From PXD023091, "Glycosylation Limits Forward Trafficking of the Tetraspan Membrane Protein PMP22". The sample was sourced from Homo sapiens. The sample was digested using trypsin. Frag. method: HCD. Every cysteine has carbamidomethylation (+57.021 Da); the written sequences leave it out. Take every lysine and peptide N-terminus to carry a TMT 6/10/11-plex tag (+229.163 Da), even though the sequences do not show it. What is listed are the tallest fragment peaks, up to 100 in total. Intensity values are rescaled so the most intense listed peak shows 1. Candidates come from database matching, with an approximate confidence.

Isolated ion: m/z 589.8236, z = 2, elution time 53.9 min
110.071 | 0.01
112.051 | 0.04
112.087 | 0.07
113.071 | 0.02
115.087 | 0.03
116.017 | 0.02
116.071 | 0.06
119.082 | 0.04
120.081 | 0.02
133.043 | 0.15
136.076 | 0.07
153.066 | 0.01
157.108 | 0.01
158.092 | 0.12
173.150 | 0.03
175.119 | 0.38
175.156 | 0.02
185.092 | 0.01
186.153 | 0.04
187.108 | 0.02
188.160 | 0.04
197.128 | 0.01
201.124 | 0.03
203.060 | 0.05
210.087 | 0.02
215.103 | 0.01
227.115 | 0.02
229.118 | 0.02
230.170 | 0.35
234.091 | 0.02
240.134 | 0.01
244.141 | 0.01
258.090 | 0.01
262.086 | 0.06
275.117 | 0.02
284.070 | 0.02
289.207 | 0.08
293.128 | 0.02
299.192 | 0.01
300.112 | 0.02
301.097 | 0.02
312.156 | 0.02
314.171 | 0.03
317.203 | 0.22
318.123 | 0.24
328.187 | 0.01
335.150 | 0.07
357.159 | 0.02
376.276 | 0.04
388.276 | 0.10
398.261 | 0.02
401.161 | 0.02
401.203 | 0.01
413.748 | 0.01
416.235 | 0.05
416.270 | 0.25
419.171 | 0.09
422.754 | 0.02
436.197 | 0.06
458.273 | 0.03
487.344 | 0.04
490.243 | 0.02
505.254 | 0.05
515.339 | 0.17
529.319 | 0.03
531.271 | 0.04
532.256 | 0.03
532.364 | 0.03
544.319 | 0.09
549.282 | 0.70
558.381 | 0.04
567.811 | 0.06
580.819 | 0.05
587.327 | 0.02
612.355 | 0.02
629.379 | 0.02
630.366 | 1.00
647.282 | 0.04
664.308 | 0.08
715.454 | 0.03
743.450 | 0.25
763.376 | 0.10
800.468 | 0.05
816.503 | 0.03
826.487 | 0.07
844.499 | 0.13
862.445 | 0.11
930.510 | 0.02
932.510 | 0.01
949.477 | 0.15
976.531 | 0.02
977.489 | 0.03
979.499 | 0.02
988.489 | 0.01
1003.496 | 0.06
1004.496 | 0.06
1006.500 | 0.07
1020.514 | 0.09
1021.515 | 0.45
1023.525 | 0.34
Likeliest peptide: SVVDLTCR (99%)
Mass error: -0.1 ppm | Share of listed intensity explained: 67% | Bonds covered: 7 of 7 | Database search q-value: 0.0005 | Peptide ends: one end was not made by the enzyme | Stretches of unproven order: none
Peak identities: y1 175.119; y2 335.150; y3 436.197; y4 549.282; y5 664.308; y6 763.376; y7 862.445; b1 317.203; b2 416.270; b3 515.339; b4 630.366; b5 743.450; b6 844.499; y1-H2O 157.108; y1-NH3 158.092; y2-NH3 318.123; y3-NH3 419.171; y4-H2O 531.271; y4-NH3 532.256; y5-NH3 647.282; b2-H2O 398.261; b4-H2O 612.355; b6-H2O 826.487; a1 289.207; a2 388.276; a3 487.344; a5 715.454; a6 816.503; precursor-H2O(2+) 580.819; internal VD-CO 187.108; internal DL-CO 201.124; internal VD 215.103; internal DL 229.118; internal TC-CO 234.091; internal TC 262.086; internal VVD 314.171; internal VDL 328.187; imm(R-NH3) 112.087; imm(C(cam)) 133.043; cleaved tag 230.170